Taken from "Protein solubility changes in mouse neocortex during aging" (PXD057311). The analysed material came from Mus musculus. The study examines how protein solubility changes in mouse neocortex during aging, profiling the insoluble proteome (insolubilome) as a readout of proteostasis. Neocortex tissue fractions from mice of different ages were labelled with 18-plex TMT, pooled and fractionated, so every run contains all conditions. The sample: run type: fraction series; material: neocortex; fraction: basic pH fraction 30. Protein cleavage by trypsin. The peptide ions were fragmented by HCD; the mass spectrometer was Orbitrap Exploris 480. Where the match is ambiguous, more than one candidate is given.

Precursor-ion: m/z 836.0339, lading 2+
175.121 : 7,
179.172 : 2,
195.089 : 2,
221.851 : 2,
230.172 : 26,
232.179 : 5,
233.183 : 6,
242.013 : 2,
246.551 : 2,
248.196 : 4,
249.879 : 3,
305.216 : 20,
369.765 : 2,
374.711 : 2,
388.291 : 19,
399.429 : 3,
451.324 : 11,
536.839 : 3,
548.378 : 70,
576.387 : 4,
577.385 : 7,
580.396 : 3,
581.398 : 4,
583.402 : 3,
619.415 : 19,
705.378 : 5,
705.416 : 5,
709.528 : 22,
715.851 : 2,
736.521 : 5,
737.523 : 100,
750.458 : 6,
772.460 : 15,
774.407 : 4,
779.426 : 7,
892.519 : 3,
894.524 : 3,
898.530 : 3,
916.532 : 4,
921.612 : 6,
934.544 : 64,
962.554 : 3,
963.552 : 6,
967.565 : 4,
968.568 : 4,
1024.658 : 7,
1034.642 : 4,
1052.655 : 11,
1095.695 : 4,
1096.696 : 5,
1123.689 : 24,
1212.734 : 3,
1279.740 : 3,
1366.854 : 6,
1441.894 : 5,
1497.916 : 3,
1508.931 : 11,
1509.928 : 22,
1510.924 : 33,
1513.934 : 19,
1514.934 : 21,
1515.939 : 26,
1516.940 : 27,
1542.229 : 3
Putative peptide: [TMTpro]-K[TMTpro]PSMAPK[TMTpro]
Match confidence: 0.99
Chemical formula: C57[13C]21H134N12[15N]6O18S
Theoretical neutral mass: 1670.0371 Da
Precursor error: +9.7 ppm
Cleavages seen: 5 of 6
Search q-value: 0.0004
Protein: NADH dehydrogenase [ubiquinone] 1 alpha subcomplex assembly factor 4 (Ndufaf4, Q9D1H6)
Organism: Mus musculus
Ions assigned: 737.523 [b(1)] | 548.378 [y(2)] | 934.544 [y(6)] | 1123.689 [b(5)] | 709.528 [a(1)] | 305.216 [cleaved tag] | 619.415 [y(3)] | 451.324 [y(1)] | 1052.655 [b(4)] | 1024.658 [a(4)] | 750.458 [y(4)] | 921.612 [b(3)] | 1096.696 [a(5)+i] | 916.532 [y(6)-H2O] | 1095.695 [a(5)] | 1034.642 [b(4)-H2O]